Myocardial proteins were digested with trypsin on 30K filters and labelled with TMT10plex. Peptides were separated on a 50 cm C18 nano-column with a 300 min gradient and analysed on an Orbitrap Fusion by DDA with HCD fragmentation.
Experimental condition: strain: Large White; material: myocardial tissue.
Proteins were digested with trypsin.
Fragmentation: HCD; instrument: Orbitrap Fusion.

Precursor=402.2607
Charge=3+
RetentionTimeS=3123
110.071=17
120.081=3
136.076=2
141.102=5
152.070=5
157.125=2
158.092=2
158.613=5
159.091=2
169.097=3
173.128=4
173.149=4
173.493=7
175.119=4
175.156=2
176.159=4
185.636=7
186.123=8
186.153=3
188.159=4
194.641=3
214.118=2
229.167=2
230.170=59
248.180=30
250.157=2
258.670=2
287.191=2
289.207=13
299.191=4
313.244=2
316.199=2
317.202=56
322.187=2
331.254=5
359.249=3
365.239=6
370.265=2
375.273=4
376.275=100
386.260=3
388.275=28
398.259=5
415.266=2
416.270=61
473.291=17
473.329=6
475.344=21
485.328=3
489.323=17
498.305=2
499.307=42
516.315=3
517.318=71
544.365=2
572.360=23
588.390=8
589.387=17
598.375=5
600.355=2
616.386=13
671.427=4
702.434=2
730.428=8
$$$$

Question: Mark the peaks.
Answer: 186.123 internal VN-CO; 214.118 internal VN; 230.170 intact tag; 289.207 a1; 317.202 b1; 359.249 y1-NH3; 376.275 y1; 388.275 a2; 398.259 b2-H2O; 416.270 b2; 475.344 y2; 489.323 a3; 499.307 b3-H2O; 517.318 b3; 572.360 y3-NH3; 588.390 a4; 589.387 y3; 598.375 b4-H2O; 616.386 b4; 671.427 y4-NH3; 702.434 a5; 730.428 b5

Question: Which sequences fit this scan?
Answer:
#1 [TMT6plex]-SVTVNVK[TMT6plex] [very high]